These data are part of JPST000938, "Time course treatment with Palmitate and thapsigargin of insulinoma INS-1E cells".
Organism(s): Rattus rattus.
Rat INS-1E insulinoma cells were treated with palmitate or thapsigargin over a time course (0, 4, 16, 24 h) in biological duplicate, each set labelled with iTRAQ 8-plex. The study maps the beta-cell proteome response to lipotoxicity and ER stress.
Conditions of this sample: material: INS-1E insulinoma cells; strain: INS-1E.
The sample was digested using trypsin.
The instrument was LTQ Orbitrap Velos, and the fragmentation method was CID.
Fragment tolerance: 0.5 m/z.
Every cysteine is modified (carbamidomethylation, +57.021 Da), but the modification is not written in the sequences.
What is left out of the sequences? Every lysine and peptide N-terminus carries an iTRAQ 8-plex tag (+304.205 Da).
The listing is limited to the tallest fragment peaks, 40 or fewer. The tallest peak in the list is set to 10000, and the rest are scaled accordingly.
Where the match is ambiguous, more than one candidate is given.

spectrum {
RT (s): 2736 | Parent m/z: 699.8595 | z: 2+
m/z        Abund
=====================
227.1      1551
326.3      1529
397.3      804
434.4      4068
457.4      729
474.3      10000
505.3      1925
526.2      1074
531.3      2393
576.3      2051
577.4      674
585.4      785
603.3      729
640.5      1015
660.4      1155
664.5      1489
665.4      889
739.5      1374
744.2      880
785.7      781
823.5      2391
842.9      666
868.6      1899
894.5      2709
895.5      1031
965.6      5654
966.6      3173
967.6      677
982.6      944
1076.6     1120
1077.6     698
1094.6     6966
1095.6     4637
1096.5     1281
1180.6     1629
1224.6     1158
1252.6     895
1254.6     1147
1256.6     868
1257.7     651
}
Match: EAAYENLER
Match confidence: secure, 99%
Modified residues: only the fixed ones
Molecular formula: C53[13C]7H95N16[15N]O21
Theoretical neutral mass: 1397.7094 Da
Error: -3.5 ppm
Share of listed intensity explained: 56%
Order not fixed by the main ion series: L7-E8
Fragment ions:
474.3	y8-H2O²⁺
965.6	y8
434.4	b1
966.6	y8 13C
894.5	y7
531.3	y4
823.5	y6
576.3	b3
505.3	b2
868.6	b5
739.5	b4
1224.6	b8
660.4	y5
895.5	y7 13C
982.6	b6
577.4	b3 13C